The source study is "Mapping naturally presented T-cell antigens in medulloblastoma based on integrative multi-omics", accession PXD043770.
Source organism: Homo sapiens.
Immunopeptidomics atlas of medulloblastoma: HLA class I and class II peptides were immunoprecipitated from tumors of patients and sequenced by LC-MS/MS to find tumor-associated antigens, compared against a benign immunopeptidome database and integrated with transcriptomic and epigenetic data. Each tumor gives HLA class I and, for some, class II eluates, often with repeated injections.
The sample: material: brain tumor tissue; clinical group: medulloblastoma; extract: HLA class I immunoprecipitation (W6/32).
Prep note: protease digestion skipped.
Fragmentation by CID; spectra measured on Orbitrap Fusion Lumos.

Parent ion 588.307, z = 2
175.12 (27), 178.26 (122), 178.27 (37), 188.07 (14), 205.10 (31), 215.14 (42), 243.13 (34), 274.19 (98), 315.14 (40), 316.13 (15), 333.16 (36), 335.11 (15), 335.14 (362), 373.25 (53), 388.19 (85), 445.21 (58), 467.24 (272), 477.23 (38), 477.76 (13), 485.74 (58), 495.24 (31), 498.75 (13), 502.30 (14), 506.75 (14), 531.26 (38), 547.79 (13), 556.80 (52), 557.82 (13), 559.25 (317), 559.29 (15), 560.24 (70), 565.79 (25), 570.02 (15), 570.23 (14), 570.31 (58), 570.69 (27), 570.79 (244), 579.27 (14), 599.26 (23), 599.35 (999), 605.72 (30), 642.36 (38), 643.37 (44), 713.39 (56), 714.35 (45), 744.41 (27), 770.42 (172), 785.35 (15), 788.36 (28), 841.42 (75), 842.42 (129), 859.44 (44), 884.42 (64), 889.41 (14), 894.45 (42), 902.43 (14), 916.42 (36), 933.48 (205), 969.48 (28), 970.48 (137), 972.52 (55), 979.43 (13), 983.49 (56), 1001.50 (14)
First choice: EIYGNPEVVR [0.99]
Mods: none
Molecular formula: C52H82N14O17
Bonds covered: 8 of 9
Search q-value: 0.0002
Source protein: Zinc finger protein ZIC 5 (ZIC5, Q96T25)
Protein positions: 627-636
Species: Homo sapiens
Stretches of unproven order: E1-I2
Explained peaks: y1 175.12; a2 215.14; b2 243.13; y2 274.19; internal YGN 335.14; y3 373.25; b3-H2O 388.19; b4-H2O 445.21; y8^2 467.24; y4 502.30; b5-H2O 559.25; y5 599.35; y6 713.39; y7 770.42; b7-H2O 785.35; b8-H2O 884.42; b8 902.43; y8 933.48; b9-H2O 983.49; b9 1001.50